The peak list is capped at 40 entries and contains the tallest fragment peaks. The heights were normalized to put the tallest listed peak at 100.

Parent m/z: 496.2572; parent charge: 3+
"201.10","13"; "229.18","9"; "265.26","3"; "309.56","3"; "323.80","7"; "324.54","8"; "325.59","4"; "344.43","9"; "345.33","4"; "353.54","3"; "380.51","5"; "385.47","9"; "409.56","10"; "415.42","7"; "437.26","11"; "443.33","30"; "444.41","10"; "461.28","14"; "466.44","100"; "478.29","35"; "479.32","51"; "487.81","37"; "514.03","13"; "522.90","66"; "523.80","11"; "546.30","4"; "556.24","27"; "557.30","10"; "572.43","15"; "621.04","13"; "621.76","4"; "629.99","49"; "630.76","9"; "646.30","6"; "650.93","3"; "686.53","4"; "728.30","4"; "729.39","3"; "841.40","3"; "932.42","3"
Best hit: DLDVLN(deam)GLM(ox)NPIR
Probability: 0.95
Formula: C63H107N17O22S
Monoisotopic mass: 1485.7497 Da
Error: +0.0 ppm
Intensity explained: 62%
Bonds covered: 8 of 12
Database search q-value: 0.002
From protein: NADH dehydrogenase subunit 4 (ndhD3, P73394)
Position in protein: 354-366
Organism: Synechocystis sp.
Order not fixed by the main ion series: N6-G7, M9-N10, P11-R13
Peak labels:
a2: 201.10
b2: 229.18
y5^2+: 323.80
b3: 344.43
y6^2+: 380.51
y3: 385.47
b4: 443.33
b4 13C: 444.41
y8^2+: 466.44
y9^2+: 522.90
b5: 556.24
b5 13C: 557.30
y10^2+: 572.43
y11-H2O^2+: 621.04
y11^2+: 629.99
y5: 646.30
y12^2+: 686.53
b7: 728.30
b8: 841.40

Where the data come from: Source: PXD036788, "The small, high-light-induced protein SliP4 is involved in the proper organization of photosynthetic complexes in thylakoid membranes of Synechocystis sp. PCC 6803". The sample is from Synechocystis sp. PCC 6803. Digested with trypsin. Instrument: LTQ Orbitrap Velos. Expect fragment mass errors of up to 0.5 m/z.